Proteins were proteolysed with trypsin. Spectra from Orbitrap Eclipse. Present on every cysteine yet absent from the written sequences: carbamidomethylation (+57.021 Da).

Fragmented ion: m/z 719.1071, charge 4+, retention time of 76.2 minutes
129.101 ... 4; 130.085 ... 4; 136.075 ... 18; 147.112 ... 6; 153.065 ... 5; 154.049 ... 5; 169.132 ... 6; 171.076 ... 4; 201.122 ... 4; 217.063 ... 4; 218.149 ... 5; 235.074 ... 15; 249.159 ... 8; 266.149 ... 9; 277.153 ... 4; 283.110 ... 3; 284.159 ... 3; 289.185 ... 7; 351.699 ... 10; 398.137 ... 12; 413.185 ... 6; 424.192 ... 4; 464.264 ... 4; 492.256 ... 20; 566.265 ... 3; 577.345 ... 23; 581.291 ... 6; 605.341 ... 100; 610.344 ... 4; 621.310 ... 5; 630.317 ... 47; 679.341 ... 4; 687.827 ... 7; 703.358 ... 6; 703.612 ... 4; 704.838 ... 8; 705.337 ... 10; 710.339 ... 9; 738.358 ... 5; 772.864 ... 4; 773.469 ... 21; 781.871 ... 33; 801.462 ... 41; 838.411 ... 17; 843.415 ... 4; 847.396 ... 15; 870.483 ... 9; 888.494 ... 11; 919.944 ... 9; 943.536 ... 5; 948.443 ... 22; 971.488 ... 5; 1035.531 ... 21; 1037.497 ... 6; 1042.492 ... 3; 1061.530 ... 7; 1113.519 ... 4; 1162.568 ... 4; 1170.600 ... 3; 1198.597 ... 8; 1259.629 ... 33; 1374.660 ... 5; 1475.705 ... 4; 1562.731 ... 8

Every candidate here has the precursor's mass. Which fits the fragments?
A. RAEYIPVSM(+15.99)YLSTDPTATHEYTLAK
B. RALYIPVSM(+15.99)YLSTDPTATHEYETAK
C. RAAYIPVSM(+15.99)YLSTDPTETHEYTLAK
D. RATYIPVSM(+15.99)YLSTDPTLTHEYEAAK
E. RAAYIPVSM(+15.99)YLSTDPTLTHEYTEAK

Candidate D.

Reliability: confident
Annotation: y1-H2O 129.101; y1-NH3 130.085; imm. Y 136.075; y1 147.112; y2-NH3 201.122; int(SM(+15.99)-H2O) 217.063; y2 218.149; int(SM(+15.99)) 235.074; int(YI-CO) 249.159; int(PVS-H2O) 266.149; int(YI) 277.153; int(PVS) 284.159; y3 289.185; b6^2 351.699; int(SM(+15.99)Y) 398.137; int(M(+15.99)YL) 424.192; a4 464.264; b4 492.256; a5 577.345; y5 581.291; b5 605.341; y11-H2O^2 621.310; y11^2 630.317; int(PTLTHE) 679.341; y12^2 687.827; y6 710.339; y13^2 738.358; y14-H2O^2 772.864; a7 773.469; y14^2 781.871; b7 801.462; y15^2 838.411; y7 847.396; b8-H2O 870.483; b8 888.494; y16^2 919.944; y8 948.443; b9 1035.531; y9 1061.530; y10 1162.568; a10 1170.600; b10 1198.597; y11 1259.629; y12 1374.660; y13 1475.705; y14 1562.731